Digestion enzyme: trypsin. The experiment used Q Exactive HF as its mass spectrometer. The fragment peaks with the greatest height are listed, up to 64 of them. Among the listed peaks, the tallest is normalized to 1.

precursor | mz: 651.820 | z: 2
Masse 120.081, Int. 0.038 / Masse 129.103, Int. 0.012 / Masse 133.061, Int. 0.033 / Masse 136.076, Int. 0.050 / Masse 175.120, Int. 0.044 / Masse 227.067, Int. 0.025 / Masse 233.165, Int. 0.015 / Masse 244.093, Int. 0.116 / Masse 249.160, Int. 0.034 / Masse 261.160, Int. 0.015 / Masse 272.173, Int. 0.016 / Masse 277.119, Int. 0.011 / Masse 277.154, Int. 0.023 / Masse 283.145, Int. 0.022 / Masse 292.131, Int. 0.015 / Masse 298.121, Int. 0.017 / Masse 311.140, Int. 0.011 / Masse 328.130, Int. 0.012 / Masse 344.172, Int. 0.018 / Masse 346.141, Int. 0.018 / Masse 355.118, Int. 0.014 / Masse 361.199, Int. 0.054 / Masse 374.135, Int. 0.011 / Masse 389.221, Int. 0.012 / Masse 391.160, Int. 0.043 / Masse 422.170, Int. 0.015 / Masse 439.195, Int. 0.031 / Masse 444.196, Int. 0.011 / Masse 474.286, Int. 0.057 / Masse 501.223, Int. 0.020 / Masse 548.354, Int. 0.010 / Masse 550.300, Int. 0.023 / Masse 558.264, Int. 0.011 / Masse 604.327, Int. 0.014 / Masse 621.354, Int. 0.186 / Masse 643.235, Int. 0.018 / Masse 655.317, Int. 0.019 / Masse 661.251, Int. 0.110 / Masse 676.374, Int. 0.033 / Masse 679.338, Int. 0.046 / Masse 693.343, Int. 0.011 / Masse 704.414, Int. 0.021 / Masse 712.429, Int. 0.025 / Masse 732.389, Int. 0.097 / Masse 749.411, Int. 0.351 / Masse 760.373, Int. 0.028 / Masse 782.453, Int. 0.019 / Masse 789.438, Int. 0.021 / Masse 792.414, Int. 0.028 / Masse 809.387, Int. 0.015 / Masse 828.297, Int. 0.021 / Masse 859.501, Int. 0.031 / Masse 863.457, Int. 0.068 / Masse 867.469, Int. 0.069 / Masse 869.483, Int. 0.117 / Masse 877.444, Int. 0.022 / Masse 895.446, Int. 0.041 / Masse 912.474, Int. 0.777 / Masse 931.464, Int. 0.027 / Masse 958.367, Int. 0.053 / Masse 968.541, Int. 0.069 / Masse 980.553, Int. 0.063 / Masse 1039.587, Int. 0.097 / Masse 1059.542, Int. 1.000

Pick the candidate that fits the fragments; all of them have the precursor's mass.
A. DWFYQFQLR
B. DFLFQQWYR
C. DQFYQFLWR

Candidate C. Ion types: b and y; matched: 1 for A, 1 for B and 9 for C.

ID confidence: 0.99
Peak labels: imm F (120.08), imm Y (136.08), y(1) (175.12), b(2)-NH3 (227.07), internal-FL-CO (233.17), b(2) (244.09), internal-FL (261.16), internal-FY-CO (283.15), internal-YQ (292.13), internal-FY (311.14), y(2)-NH3 (344.17), y(2) (361.20), b(3)-NH3 (374.14), internal-QFL (389.22), b(3) (391.16), internal-QFY (439.20), y(3) (474.29), y(4)-NH3 (604.33), y(4) (621.35), y(5)-NH3 (732.39), y(5) (749.41), y(6)-NH3 (895.45), y(6) (912.47), y(7) (1059.54)